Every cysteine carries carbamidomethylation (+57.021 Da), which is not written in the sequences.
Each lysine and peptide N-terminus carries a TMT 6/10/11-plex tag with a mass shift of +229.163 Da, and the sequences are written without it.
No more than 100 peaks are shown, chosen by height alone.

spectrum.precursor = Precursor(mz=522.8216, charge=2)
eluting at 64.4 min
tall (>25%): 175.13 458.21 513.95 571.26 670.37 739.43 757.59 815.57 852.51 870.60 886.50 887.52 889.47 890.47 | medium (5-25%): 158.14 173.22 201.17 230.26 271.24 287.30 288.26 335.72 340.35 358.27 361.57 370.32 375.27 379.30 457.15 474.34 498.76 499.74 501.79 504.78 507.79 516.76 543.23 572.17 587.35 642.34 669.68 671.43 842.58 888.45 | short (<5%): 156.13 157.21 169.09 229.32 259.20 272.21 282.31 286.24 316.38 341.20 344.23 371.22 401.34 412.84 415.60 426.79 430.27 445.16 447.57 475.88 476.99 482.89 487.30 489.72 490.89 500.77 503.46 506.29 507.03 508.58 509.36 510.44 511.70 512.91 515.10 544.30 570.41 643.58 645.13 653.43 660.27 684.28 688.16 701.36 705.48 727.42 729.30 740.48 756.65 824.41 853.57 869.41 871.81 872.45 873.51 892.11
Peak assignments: 175.13 -> y1; 288.26 -> y2; 375.27 -> y3; 474.34 -> y4; 587.35 -> y5; 701.36 -> y6; 287.30 -> b1; 344.23 -> b2; 458.21 -> b3; 571.26 -> b4; 670.37 -> b5; 757.59 -> b6; 870.60 -> b7; 158.14 -> y1-NH3; 271.24 -> y2-NH3; 358.27 -> y3-NH3; 570.41 -> y5-NH3; 739.43 -> b6-H2O; 852.51 -> b7-H2O; 259.20 -> a1; 430.27 -> a3; 842.58 -> a7; 513.95 -> p-H2O²⁺; 572.17 -> b4 13C; 671.43 -> b5 13C
Candidate: GGNIVSIR, 0.99
Formula: C42[13C]4H82N13[15N]O13; Precursor error: -0.4 ppm; Explained intensity: 52%; Cleavages seen: 7 of 7; Measured neutral mass: 1043.629 Da; Order not shown by the fragments: none

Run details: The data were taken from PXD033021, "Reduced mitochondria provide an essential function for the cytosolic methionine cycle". Sampled organism(s): Paratrimastix pyriformis. The protease used was trypsin. Mass spectrometer: Orbitrap Fusion. Fragmentation method: CID. Expect fragment mass errors of up to 0.5 m/z.